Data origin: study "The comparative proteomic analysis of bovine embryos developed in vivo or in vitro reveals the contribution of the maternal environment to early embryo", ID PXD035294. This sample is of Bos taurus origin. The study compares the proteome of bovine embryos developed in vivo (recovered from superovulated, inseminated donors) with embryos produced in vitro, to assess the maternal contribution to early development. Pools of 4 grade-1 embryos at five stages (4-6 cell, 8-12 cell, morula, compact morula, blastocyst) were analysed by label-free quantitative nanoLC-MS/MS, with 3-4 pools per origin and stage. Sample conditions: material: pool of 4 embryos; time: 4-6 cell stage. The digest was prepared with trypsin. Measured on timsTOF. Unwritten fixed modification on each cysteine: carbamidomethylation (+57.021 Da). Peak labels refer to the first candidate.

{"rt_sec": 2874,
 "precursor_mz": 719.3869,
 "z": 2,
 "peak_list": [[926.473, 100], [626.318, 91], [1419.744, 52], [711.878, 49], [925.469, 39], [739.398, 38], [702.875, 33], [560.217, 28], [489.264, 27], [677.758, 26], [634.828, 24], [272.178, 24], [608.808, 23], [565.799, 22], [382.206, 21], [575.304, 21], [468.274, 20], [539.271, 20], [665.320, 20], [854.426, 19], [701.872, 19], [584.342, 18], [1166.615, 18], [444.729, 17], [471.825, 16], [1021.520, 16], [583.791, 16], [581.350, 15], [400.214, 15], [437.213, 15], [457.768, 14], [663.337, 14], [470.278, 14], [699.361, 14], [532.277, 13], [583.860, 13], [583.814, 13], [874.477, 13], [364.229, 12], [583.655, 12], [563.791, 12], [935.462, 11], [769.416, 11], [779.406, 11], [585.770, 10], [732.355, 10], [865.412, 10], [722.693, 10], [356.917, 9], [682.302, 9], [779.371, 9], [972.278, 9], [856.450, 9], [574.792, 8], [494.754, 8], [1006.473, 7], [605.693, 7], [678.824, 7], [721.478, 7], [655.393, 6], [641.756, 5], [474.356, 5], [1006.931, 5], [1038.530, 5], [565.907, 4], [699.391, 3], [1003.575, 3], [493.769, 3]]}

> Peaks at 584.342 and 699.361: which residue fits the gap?
The separation is 115.019, consistent with aspartate (D) at residue mass 115.027.

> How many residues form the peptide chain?
It has 13 residues.

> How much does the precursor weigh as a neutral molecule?
1436.759 Da, from (m/z − 1.00728) × 2.

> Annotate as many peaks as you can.
- y(5), 626.318
- y(8), 925.469
- y(6), 739.398
- y(4), 489.264
- b(4)-H2O, 382.206
- y(10)-NH3++, 575.304
- y(7), 854.426
- b(6), 584.342
- y(10), 1166.615
- y(9)-NH3, 1021.520
- b(4), 400.214
- ADLH internal, 437.213
- b(7), 699.361
- y(10)++, 583.814
- LHL internal, 364.229
- y(10)-H2O++, 574.792

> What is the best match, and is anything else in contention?
  LGTQLADLHLDNK | secure